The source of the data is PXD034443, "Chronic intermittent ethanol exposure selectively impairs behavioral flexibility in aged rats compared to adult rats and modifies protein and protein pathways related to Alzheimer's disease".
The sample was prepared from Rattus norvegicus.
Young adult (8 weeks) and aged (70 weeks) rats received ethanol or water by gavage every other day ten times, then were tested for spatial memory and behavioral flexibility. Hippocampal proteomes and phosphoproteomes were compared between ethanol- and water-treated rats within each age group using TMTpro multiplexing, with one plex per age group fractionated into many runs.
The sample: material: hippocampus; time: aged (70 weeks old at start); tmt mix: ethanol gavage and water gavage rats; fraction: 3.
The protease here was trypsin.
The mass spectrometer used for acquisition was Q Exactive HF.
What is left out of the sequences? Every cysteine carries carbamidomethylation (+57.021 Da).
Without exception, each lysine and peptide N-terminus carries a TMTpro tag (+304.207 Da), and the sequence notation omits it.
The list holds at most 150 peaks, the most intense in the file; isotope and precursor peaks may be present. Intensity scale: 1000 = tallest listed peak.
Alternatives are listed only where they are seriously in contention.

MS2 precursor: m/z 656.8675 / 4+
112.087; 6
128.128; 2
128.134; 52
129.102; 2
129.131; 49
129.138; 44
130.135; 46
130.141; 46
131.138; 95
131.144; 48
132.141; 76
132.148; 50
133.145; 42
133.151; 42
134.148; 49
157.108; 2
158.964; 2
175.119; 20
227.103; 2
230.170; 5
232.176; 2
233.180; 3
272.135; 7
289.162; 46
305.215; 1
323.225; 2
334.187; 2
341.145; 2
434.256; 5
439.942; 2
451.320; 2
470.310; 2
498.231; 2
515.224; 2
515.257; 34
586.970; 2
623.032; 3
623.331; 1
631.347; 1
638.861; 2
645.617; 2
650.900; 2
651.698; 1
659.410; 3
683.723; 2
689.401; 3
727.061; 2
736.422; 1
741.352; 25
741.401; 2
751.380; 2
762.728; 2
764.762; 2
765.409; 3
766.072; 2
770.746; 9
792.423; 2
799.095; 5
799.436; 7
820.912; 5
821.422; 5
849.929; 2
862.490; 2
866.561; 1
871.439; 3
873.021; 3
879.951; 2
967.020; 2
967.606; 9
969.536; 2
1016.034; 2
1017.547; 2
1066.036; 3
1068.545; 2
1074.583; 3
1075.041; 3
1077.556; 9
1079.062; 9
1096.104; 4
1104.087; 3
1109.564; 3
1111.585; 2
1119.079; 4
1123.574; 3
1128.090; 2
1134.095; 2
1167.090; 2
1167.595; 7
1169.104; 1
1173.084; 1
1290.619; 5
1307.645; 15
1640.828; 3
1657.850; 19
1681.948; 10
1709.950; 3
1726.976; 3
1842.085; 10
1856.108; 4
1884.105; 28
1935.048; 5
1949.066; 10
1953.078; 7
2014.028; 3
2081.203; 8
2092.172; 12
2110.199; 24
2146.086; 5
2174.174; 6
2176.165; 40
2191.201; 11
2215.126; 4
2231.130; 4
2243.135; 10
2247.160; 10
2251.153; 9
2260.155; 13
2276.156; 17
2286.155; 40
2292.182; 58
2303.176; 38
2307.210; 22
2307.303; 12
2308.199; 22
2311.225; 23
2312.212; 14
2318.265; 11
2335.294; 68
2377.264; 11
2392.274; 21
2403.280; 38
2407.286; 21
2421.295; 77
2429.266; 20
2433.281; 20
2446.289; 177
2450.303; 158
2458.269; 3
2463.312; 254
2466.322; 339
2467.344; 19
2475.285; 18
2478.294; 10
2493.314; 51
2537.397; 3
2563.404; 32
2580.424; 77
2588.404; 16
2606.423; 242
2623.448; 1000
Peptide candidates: {"EKTPPRPQGQRPEPENR": "90%"}
PTMs: only the fixed ones | Formula: C100[13C]14H188N32[15N]4O34 | Monoisotopic mass: 2623.4440 Da | Error: -1.2 ppm | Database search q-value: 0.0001 | From protein: E3 ubiquitin-protein ligase RNF185 (Rnf185, Q568Y3) | Measured neutral mass: 2623.441 Da | Order not fixed by the main ion series: P4-R6, P7-R11, P12-E13
Annotation:
tag reporter: 131.14
tag reporter: 132.14
tag reporter: 128.13
tag reporter: 132.15
tag reporter: 134.15
tag reporter: 129.13
tag reporter: 131.14
tag reporter: 130.14
tag reporter: 130.14
y2: 289.16
tag reporter: 129.14
tag reporter: 133.15
tag reporter: 133.15
y4: 515.26
b11: 1884.11
y6: 741.35
b13: 2110.20
y1: 175.12
y14: 1657.85
y11: 1307.65
b13-H2O: 2092.17
y16: 2191.20
b15-H2O: 2318.27
b3: 967.61
y2-NH3: 272.14
immonium R-NH3: 112.09
y16-NH3: 2174.17
b1: 434.26
y11-NH3: 1290.62
y14-NH3 2+: 820.91
y16 2+: 1096.10
a11: 1856.11
b6 2+: 659.41
y15-NH3 2+: 871.44
y14-NH3: 1640.83
y4-NH3: 498.23
y1-H2O: 157.11
y15 2+: 879.95
tag reporter: 128.13
b6-NH3 2+: 650.90
b6 3+: 439.94
y15 3+: 586.97
whole tag: 305.22
b2: 866.56
b14 3+: 736.42